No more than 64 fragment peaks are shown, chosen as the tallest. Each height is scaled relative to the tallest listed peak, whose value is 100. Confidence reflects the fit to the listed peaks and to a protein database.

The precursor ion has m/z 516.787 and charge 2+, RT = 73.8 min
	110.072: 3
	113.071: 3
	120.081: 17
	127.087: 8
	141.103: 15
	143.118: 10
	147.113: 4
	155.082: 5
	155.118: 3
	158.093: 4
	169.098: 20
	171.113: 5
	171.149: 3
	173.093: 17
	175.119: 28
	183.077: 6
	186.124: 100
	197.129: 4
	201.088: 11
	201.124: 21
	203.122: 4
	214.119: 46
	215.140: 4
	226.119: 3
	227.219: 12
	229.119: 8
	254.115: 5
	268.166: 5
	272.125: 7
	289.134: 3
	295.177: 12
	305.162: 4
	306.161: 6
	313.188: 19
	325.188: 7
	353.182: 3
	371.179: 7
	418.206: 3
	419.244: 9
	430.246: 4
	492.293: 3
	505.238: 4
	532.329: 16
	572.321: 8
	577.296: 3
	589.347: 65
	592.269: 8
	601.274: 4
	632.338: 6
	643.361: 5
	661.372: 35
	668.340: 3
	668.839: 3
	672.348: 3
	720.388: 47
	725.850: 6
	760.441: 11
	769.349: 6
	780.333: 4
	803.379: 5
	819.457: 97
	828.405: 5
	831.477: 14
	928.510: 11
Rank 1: NVVMPAVFR
Assignment confidence: 99%
Modified residues: none | Molecular formula: C47H77N13O11S | Calculated mass: 1031.5586 Da | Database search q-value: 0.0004 | Source protein: Ribosomal protein L4 (rpl4, Q7ZW95) | Residues: 21-29 | Organism: Danio rerio | Stretches of unproven order: N1-V2, A6-F8
Peak annotations:
	110.072: 3 [unassigned]
	113.071: 3 [unassigned]
	120.081: 17 [imm F]
	127.087: 8 [unassigned]
	141.103: 15 [internal PA-CO]
	143.118: 10 [internal AV-CO]
	147.113: 4 [unassigned]
	155.082: 5 [unassigned]
	155.118: 3 [unassigned]
	158.093: 4 [y1-NH3+]
	169.098: 20 [internal PA]
	171.113: 5 [internal AV]
	171.149: 3 [unassigned]
	173.093: 17 [unassigned]
	175.119: 28 [y1+]
	183.077: 6 [unassigned]
	186.124: 100 [a2+]
	197.129: 4 [unassigned]
	201.088: 11 [unassigned]
	201.124: 21 [unassigned]
	203.122: 4 [unassigned]
	214.119: 46 [b2+]
	215.140: 4 [unassigned]
	226.119: 3 [unassigned]
	227.219: 12 [unassigned]
	229.119: 8 [unassigned]
	254.115: 5 [unassigned]
	268.166: 5 [internal PAV]
	272.125: 7 [unassigned]
	289.134: 3 [unassigned]
	295.177: 12 [y5++]
	305.162: 4 [y2-NH3+]
	306.161: 6 [unassigned]
	313.188: 19 [b3+]
	325.188: 7 [unassigned]
	353.182: 3 [unassigned]
	371.179: 7 [unassigned]
	418.206: 3 [unassigned]
	419.244: 9 [unassigned]
	430.246: 4 [unassigned]
	492.293: 3 [y4+]
	505.238: 4 [unassigned]
	532.329: 16 [unassigned]
	572.321: 8 [y5-NH3+]
	577.296: 3 [unassigned]
	589.347: 65 [y5+]
	592.269: 8 [unassigned]
	601.274: 4 [unassigned]
	632.338: 6 [unassigned]
	643.361: 5 [unassigned]
	661.372: 35 [unassigned]
	668.340: 3 [unassigned]
	668.839: 3 [unassigned]
	672.348: 3 [unassigned]
	720.388: 47 [y6+]
	725.850: 6 [unassigned]
	760.441: 11 [unassigned]
	769.349: 6 [unassigned]
	780.333: 4 [unassigned]
	803.379: 5 [unassigned]
	819.457: 97 [y7+]
	828.405: 5 [unassigned]
	831.477: 14 [unassigned]
	928.510: 11 [unassigned]

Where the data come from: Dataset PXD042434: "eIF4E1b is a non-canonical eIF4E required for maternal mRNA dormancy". The origin of the sample is Danio rerio. The protease here was trypsin. Fragmentation used: HCD.